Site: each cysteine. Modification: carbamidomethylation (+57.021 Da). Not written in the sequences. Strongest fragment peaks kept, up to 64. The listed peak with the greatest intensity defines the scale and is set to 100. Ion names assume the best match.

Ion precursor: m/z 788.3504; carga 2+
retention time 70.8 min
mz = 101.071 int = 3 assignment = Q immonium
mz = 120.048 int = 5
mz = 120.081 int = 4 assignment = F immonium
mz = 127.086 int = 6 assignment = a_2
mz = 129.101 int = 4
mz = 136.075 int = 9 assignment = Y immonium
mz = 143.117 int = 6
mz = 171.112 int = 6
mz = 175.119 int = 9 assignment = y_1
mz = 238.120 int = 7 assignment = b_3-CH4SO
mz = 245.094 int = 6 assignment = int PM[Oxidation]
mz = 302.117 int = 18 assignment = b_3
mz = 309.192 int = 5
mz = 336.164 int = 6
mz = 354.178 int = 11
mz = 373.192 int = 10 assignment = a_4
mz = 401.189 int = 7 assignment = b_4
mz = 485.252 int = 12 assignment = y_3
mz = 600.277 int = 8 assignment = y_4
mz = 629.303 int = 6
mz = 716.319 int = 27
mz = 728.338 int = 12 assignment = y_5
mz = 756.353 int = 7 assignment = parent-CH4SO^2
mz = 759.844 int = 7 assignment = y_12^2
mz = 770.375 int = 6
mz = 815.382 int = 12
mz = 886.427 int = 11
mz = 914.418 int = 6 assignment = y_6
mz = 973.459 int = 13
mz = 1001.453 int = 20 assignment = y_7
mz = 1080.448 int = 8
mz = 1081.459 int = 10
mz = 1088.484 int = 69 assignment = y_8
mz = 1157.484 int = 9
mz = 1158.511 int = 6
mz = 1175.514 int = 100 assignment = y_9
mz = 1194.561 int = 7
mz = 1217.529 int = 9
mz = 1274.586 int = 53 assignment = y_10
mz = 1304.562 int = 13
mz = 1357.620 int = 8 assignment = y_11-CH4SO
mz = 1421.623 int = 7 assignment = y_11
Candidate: GPM[Oxidation]VSSSWQDFYR - 0.99
Chemical formula: C70H98N18O22S | Cleavages seen: 11 of 12 | Organism: Toxoplasma gondii | Observed mass: 1574.686 Da

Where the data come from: The sample is from Toxoplasma gondii ME49. Sample conditions: strain: ME49; extract: in-gel tryptic digest. Protease used: trypsin. The spectra were recorded on Orbitrap Eclipse.